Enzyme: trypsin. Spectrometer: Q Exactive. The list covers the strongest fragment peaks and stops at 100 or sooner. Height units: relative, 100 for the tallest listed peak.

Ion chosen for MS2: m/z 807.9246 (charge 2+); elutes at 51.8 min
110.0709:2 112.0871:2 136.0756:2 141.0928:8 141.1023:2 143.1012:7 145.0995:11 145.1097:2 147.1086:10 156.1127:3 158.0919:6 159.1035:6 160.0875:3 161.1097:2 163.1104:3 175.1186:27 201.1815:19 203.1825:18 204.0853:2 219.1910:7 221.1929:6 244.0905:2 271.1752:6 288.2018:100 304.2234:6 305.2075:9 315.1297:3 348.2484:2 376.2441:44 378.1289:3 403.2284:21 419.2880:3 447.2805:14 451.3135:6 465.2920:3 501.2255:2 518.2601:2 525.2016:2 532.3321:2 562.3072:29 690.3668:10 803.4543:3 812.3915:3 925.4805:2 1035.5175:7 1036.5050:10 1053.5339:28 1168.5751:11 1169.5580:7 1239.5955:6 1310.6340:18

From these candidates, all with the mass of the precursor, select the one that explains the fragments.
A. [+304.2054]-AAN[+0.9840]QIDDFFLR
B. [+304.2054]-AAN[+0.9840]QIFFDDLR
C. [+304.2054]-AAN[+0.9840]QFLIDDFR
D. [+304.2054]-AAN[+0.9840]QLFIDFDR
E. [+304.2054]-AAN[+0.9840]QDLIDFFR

[+304.2054]-AAN[+0.9840]QIFFDDLR (B).

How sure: 99%
Ions assigned:
mz,ion
112.0871,immonium R-NH3
158.0919,y1-NH3+
175.1186,y1+
244.0905,internal N[+0.9840]Q
271.1752,y2-NH3+
288.2018,y2+
315.1297,internal AN[+0.9840]Q
348.2484,a1+
376.2441,b1+
378.1289,internal FDD
403.2284,y3+
419.2880,a2+
447.2805,b2+
501.2255,y4-NH3+
518.2601,y4+
562.3072,b3+
690.3668,b4+
803.4543,b5+
812.3915,y6+
925.4805,y7+
1035.5175,y8-H2O+
1036.5050,y8-NH3+
1053.5339,y8+
1168.5751,y9+
1239.5955,y10+
1310.6340,b9-NH3+